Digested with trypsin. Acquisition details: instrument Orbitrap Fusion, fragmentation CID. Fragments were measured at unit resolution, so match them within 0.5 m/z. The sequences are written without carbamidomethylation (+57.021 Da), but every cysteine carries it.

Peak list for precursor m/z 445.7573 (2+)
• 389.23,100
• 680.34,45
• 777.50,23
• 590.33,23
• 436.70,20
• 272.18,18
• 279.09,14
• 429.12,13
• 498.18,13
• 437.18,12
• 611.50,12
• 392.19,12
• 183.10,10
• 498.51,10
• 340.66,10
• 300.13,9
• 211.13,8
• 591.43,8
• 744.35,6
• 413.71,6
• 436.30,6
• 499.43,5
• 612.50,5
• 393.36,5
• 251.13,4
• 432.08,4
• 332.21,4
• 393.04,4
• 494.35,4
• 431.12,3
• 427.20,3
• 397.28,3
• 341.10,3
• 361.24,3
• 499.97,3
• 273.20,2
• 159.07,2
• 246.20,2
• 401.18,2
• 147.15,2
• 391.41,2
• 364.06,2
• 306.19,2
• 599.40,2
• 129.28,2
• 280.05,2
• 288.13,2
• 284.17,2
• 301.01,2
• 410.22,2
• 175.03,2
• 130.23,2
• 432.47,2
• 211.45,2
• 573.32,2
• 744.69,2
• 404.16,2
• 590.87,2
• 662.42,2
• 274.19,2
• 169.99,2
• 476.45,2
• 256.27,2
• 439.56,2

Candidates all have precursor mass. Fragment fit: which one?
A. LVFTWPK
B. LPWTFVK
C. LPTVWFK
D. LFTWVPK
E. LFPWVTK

B, i.e. LPWTFVK.

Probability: 99%
What each peak is: 147.15 y1, 246.20 y2, 494.35 y4, 680.34 y5, 340.66 y5++, 777.50 y6, 389.23 y6++, 211.13 b2, 397.28 b3, 498.18 b4, 744.35 b6, 183.10 a2, 436.70 precursor-H2O++, 159.07 immonium W